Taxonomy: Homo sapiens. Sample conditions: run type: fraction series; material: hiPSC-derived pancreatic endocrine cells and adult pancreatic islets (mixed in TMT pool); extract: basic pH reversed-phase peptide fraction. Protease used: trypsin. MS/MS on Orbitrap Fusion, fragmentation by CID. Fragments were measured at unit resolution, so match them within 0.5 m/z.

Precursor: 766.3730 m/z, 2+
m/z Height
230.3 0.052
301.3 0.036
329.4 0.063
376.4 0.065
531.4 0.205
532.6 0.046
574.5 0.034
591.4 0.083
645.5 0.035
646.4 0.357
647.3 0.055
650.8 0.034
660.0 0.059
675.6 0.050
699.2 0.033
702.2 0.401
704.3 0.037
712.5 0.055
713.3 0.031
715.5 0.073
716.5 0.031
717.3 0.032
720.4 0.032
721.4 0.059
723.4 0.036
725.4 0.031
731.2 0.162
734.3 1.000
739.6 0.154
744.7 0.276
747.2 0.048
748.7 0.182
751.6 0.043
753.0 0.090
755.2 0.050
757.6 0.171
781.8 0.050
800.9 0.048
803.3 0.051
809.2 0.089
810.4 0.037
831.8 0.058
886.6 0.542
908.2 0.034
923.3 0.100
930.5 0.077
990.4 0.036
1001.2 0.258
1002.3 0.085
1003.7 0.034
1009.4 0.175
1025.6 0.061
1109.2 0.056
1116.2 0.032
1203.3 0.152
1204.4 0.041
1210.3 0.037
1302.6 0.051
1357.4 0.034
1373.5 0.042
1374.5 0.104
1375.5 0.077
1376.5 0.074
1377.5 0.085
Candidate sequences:
1) [TMT6plex]-VSDDYNWTFR, 0.99
PTMs: a TMT 6/10/11-plex tag on the N-terminus
Monoisotopic mass: 1530.7306 Da
Explained intensity: 32%
Backbone bonds with an ion: 9 of 9
Taxon: Homo sapiens
Measured neutral mass: 1530.731 Da
Order taken from the database: none
Interpreted peaks: 723.4 (y5), 886.6 (y6), 1001.2 (y7), 1116.2 (y8), 1203.3 (y9), 531.4 (b3), 646.4 (b4), 809.2 (b5), 923.3 (b6), 1109.2 (b7), 1210.3 (b8), 1357.4 (b9), 532.6 (b3+i), 647.3 (b4+i), 810.4 (b5+i), 1002.3 (y7+i), 1204.4 (y9+i)